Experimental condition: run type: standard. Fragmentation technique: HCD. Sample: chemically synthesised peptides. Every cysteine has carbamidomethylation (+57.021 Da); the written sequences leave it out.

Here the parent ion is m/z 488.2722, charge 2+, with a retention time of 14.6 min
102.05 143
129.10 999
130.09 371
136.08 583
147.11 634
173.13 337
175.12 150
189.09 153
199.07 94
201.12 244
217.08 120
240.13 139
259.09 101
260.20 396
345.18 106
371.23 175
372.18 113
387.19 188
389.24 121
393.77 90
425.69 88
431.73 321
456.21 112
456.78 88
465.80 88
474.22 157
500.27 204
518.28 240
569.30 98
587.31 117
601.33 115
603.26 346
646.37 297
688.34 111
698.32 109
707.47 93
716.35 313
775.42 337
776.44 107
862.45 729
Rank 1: LSEKEEIK
Conf.: secure
Other possibilities: none in contention
Mods: none | Mass error: +1.5 ppm | Intensity explained: 75% | Bonds covered: 7 of 7 | Precursor neutral mass: 974.530 Da | Residues whose order the peaks leave open: none
Ion assignments: [(147.11, "y1+"), (260.20, "y2+"), (389.24, "y3+"), (518.28, "y4+"), (646.37, "y5+"), (775.42, "y6+"), (862.45, "y7+"), (431.73, "y7++"), (201.12, "b2+"), (587.31, "b5+"), (716.35, "b6+"), (129.10, "y1-H2O+"), (130.09, "y1-NH3+"), (371.23, "y3-H2O+"), (500.27, "y4-H2O+"), (569.30, "b5-H2O+"), (173.13, "a2+"), (189.09, "internal SE-CO"), (199.07, "internal SE-H2O"), (217.08, "internal SE"), (259.09, "internal EE"), (345.18, "internal SEK"), (387.19, "internal EKE"), (474.22, "internal SEKE"), (102.05, "imm. E")]